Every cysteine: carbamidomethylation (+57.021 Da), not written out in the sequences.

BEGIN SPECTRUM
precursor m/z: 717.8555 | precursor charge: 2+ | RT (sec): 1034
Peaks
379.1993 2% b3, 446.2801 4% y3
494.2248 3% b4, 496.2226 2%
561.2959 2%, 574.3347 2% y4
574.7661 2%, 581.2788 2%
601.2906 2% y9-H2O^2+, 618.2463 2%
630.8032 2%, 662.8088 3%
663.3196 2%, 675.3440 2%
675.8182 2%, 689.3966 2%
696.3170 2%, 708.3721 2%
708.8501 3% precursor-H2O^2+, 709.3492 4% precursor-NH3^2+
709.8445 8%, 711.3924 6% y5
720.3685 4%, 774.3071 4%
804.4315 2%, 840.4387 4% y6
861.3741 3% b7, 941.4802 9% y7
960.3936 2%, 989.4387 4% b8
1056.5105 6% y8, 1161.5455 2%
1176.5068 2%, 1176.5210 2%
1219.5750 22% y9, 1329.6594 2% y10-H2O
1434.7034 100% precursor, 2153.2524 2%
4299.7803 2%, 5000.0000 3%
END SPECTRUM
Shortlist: {"SKYDTEHQWIK": "99%"}
Mods: none | Error: +1.8 ppm | Matched intensity: 75% | Backbone bonds with an ion: 7 of 10 | Neutral mass: 1433.696 Da

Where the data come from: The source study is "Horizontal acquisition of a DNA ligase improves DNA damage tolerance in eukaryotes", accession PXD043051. The sample was obtained from Adineta vaga. Proteins were subjected to digestion with trypsin. Instrument | timsTOF Pro.